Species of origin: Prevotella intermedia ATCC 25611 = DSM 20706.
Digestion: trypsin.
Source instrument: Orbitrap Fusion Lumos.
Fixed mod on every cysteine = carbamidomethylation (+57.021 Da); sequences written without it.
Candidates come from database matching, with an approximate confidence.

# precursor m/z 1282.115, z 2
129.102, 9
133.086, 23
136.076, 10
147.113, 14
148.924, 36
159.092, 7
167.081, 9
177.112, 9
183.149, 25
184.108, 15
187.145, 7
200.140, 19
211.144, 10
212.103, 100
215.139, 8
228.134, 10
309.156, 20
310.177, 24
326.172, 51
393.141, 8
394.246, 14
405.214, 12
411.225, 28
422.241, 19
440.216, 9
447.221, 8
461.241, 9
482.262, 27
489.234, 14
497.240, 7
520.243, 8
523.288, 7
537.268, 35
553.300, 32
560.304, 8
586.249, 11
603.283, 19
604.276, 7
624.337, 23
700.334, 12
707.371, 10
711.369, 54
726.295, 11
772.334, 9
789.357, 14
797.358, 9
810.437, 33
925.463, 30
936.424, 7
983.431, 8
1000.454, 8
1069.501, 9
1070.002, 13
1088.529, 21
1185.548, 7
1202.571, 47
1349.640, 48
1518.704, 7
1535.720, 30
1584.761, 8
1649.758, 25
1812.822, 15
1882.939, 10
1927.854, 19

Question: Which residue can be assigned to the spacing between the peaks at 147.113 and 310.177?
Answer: The observed gap, 163.064, agrees with the residue mass of tyrosine (Y), 163.063.

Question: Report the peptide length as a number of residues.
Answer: A total of 22 residues.

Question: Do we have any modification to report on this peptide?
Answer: No reportable modification.

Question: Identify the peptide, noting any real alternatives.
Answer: ITPNPIDYNWFNYDVSAAATYK
Estimated confidence: 99%

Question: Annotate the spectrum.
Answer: 129.102 y1-H2O | 136.076 Imm-Y | 147.113 y1 | 159.092 Imm-W | 183.149 int. PI-CO | 184.108 int. PN-CO | 187.145 a2 | 211.144 int. PI | 212.103 int. PN | 215.139 b2 | 309.156 int. PNP | 310.177 y2 | 326.172 int. PID | 393.141 int. DYN | 411.225 y3 | 422.241 int. PNPI | 440.216 int. NPID | 482.262 y4 | 489.234 int. PIDY | 523.288 b5 | 537.268 int. PNPID | 553.300 y5 | 624.337 y6 | 700.334 int. PNPIDY | 711.369 y7 | 789.357 int. PIDYNW | 810.437 y8 | 925.463 y9 | 1069.501 y18++ | 1070.002 y18++ isotope | 1088.529 y10 | 1185.548 y11-NH3 | 1202.571 y11 | 1349.640 y12 | 1518.704 y13-NH3 | 1535.720 y13 | 1649.758 y14 | 1812.822 y15 | 1927.854 y16

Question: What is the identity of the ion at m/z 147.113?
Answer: It is y1 at m/z 147.113: the last residue (K), charge 1+.

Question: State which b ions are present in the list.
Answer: b2 and b5.